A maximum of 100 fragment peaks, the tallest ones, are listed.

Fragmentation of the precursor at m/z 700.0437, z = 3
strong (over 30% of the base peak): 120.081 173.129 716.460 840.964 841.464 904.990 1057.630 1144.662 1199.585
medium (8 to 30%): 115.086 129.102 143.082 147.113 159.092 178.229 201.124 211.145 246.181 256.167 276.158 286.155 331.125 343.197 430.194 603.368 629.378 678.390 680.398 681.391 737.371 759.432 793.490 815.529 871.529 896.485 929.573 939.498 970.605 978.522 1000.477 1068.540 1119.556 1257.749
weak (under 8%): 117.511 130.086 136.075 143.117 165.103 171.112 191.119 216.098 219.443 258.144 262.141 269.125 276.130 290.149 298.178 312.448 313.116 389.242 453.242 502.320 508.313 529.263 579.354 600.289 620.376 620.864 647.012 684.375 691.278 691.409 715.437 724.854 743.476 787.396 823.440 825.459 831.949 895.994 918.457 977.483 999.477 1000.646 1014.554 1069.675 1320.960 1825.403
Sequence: AAFQYRPPSTWLTAYVVK 99%
Modified residues: none
Chemical formula: C101H148N24O25
Calculated mass: 2097.1047 Da
Precursor error: +2.2 ppm
Matched intensity: 40%
Bonds covered: 13 of 17
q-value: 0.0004
Protein match: Complement C3 (C3, Q2UVX4)
Species: Bos taurus
Precursor neutral mass: 2097.109 Da
Peptide ends: one end was not made by the enzyme
Peaks accounted for:
m/z 115.086: a2
m/z 120.081: immonium F
m/z 129.102: y1-18
m/z 130.086: y1-17
m/z 136.075: immonium Y
m/z 143.082: b2
m/z 147.113: y1
m/z 159.092: immonium W
m/z 173.129: y3^2
m/z 246.181: y2
m/z 290.149: b3
m/z 508.313: y4
m/z 579.354: y5
m/z 680.398: y6
m/z 737.371: b6
m/z 759.432: y13^2
m/z 787.396: b14-17^2
m/z 793.490: y7
m/z 831.949: y14-18^2
m/z 840.964: y14^2
m/z 841.464: y14^2 iso1
m/z 895.994: y15-18^2
m/z 896.485: y15-17^2
m/z 904.990: y15^2
m/z 918.457: b16-17^2
m/z 978.522: y16^2
m/z 1119.556: b10

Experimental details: The origin of the sample is Mus musculus. Recorded for this sample: strain: MIN6; material: small extracellular vesicles from beta cells. Proteins were digested with trypsin. Instrument used: Orbitrap Fusion Lumos. Fragmentation used: HCD.